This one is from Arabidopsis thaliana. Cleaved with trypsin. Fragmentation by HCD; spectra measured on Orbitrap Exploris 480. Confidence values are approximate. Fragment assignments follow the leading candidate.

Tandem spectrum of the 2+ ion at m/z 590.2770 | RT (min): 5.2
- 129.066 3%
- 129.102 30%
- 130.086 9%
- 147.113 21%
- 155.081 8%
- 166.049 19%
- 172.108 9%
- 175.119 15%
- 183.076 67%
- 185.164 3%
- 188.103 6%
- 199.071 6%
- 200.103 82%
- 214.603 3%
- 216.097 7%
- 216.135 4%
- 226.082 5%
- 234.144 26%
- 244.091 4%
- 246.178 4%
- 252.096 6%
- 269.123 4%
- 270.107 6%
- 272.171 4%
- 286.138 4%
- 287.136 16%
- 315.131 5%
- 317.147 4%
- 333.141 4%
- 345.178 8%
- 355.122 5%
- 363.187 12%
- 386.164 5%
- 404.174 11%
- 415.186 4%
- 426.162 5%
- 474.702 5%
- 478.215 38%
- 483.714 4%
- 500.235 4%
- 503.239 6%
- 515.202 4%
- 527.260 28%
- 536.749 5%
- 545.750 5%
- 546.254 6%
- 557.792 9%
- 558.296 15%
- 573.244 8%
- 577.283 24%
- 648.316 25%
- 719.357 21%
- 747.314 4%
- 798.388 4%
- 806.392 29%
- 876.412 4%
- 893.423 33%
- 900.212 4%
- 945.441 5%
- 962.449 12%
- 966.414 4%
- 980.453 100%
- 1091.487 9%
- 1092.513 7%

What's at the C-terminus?
K = lysine.

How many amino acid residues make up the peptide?
12 residues in total.

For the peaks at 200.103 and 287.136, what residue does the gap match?
Observed difference: 87.033. Matching residue: serine (S). Residue mass: 87.032.

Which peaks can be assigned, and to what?
mz,ion
129.102,y_1-H2O
130.086,y_1-NH3
147.113,y_1
172.108,a_2
183.076,b_2-NH3
188.103,internal QS-CO
200.103,b_2
216.097,internal QS
216.135,y_2-H2O
234.144,y_2
269.123,b_3-H2O
270.107,b_3-NH3
286.138,internal AVD
287.136,b_3
317.147,internal SSAA
333.141,internal SSSA
345.178,y_3-H2O
363.187,y_3
478.215,y_4
545.750,y_11-H2O++
546.254,y_11-H2O++ isotope
577.283,y_5
648.316,y_6
719.357,y_7
806.392,y_8
893.423,y_9
962.449,y_10-H2O
980.453,y_10
1091.487,y_11-NH3

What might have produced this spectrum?
AQSSSAAVDESK, very high, 99%

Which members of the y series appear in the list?
y1, y2, y3, y4, y5, y6, y7, y8, y9 and y10.

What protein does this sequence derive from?
Histidinol-phosphate aminotransferase 1, chloroplastic (HISN6A, B9DHD3), residues 41 to 52; the same sequence is also encoded elsewhere (other genes: 3).